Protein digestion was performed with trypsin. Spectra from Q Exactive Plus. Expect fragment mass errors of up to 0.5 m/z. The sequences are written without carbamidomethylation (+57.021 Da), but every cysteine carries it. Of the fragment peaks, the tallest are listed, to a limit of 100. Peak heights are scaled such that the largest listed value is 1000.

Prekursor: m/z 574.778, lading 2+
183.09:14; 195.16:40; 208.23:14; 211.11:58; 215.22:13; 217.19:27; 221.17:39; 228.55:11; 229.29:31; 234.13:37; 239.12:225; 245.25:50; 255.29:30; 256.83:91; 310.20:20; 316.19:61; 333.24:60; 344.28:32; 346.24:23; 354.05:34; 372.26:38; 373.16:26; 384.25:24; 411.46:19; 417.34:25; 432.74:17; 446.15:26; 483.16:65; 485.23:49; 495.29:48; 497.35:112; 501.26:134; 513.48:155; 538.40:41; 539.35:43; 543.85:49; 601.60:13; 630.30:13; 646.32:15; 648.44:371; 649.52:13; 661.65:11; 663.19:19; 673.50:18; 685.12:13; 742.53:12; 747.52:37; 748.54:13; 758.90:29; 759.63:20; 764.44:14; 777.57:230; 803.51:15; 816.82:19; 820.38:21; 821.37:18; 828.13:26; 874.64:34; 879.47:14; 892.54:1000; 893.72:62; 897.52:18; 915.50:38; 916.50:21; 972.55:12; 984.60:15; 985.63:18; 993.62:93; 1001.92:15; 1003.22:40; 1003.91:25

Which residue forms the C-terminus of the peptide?
Lysine, symbol K.

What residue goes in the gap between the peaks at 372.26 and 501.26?
Spacing 129.00 -> glutamate (E), residue mass 129.04.

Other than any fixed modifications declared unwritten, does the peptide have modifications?
Yes, acetylation on the N-terminus and oxidation on M7.

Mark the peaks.
234.13,y2 +SK
333.24,y3 +V
648.44,y6 +APM[+15.9949]
777.57,y7 +E
892.54,y8 +D
993.62,y9 +T
497.35,y9^2+
372.26,b3 +[+42.0106]-LTD
501.26,b4 +E
915.50,b8
217.19,y2-NH3
239.12,b2-H2O
229.29,a2
344.28,a3
649.52,y6 13C
893.72,y8 13C
916.50,b8 13C

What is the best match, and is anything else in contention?
[+42.0106]-LTDEAPM[+15.9949]VSK
Est. probability: 85%

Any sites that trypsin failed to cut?
There are none.

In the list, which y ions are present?
y2, y3, y6, y7, y8 and y9.

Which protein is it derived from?
DEAD-box ATP-dependent RNA helicase CshA (cshA, P96614), residues 434 to 443.

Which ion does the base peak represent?
The signal at m/z 892.54 is annotated y8: the last 8 residues (DEAPMVSK), charge 1+.